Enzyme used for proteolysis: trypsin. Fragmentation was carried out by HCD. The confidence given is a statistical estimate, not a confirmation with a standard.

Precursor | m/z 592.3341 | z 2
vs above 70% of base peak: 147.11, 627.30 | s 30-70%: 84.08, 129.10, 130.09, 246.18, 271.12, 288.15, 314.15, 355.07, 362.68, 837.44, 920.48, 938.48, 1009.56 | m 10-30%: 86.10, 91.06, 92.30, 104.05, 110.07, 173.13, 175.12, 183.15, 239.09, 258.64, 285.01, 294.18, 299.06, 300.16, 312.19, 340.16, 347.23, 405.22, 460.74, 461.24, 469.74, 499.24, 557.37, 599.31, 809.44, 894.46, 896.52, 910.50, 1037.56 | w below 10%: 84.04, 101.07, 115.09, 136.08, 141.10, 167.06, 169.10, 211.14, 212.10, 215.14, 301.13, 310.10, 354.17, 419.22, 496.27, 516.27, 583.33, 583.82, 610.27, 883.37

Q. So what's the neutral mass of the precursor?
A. Neutral mass = 2 × (m/z − 1.00728) = 1182.654 Da.

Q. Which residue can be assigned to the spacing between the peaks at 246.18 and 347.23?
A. A gap of 101.05 fits threonine (T), residue mass 101.05.

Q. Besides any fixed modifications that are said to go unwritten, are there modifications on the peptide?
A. No, none.

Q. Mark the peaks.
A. 147.11 (y1), 246.18 (y2), 347.23 (y3), 557.37 (y5), 896.52 (y8), 288.15 (b2), 499.24 (b4), 627.30 (b5), 314.15 (b5^2), 362.68 (b6^2), 837.44 (b7), 419.22 (b7^2), 938.48 (b8), 469.74 (b8^2), 1037.56 (b9), 129.10 (y1-18), 130.09 (y1-17), 271.12 (b2-17), 610.27 (b5-17), 354.17 (b6-17^2), 920.48 (b8-18), 460.74 (b8-18^2), 461.24 (b8-17^2), 599.31 (a5), 809.44 (a7), 1009.56 (a9), 583.33 (p-18^2), 583.82 (p-17^2), 183.15 (internal PL-28), 211.14 (internal PL), 212.10 (internal PN), 215.14 (internal LT), 294.18 (internal PLT-18), 312.19 (internal PLT), 340.16 (internal PNQ), 84.04 (immonium Q-17), 84.08 (immonium K-17), 86.10 (immonium L/I), 101.07 (immonium Q), 104.05 (immonium M)

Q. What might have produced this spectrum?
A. MRPNQPLTVK
ID confidence: 0.99
Could also be: n/a

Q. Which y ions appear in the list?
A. y1, y2, y3, y5 and y8.

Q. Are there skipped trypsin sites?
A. The peptide contains none.